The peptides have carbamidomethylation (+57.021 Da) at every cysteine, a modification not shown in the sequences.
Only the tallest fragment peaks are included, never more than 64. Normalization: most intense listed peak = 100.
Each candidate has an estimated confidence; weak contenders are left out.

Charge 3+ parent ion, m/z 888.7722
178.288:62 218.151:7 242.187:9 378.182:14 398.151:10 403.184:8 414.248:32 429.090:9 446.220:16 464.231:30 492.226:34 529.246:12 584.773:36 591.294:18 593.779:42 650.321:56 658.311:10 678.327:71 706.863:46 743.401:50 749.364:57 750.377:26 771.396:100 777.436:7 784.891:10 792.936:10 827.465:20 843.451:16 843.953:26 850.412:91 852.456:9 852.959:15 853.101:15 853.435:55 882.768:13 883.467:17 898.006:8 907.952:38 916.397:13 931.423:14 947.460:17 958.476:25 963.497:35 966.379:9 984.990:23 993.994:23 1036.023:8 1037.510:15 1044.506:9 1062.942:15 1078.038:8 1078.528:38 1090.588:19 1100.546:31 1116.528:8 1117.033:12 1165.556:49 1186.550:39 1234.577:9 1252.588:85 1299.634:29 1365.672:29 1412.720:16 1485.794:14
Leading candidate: RNLCNIPCSALLSSDITASVNCAK, 99%
Modified residues: only the fixed ones | Molecular formula: C108H186N34O38S3 | Calculated mass: 2663.2829 Da | Explained intensity: 69% | Protein's organism: Gallus gallus | Residues whose order the peaks leave open: R1-N5, P7-A10, A23-K24
Interpreted peaks: {"y2": 218.151, "y3": 378.182, "y4": 492.226, "y5": 591.294, "y6": 678.327, "y7": 749.364, "y8": 850.412, "y9": 963.497, "y10": 1078.528, "y11": 1165.556, "y12": 1252.588, "y13": 1365.672, "y18(2+)": 947.460, "b5": 658.311, "b6": 771.396, "b10": 1186.550, "b10(2+)": 593.779, "b11": 1299.634, "b11(2+)": 650.321, "b12": 1412.720, "b12(2+)": 706.863, "b13(2+)": 750.377, "b16(2+)": 907.952, "b17(2+)": 958.476, "b18(2+)": 993.994, "b19(2+)": 1037.510, "y12-H2O": 1234.577, "b10-H2O(2+)": 584.773, "b14-H2O(2+)": 784.891, "b18-H2O(2+)": 984.990, "b20-H2O(2+)": 1078.038, "a6": 743.401, "precursor-H2O(3+)": 882.768, "int LSSD": 403.184, "int PCSAL": 529.246}

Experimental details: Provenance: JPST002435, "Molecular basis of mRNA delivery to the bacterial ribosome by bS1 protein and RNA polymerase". Material from Escherichia coli was analysed. Sample details: fraction: peptide SEC fraction 8. Peptides were generated by digestion with trypsin. Fragmentation was carried out by HCD, with Orbitrap Fusion Lumos as the instrument.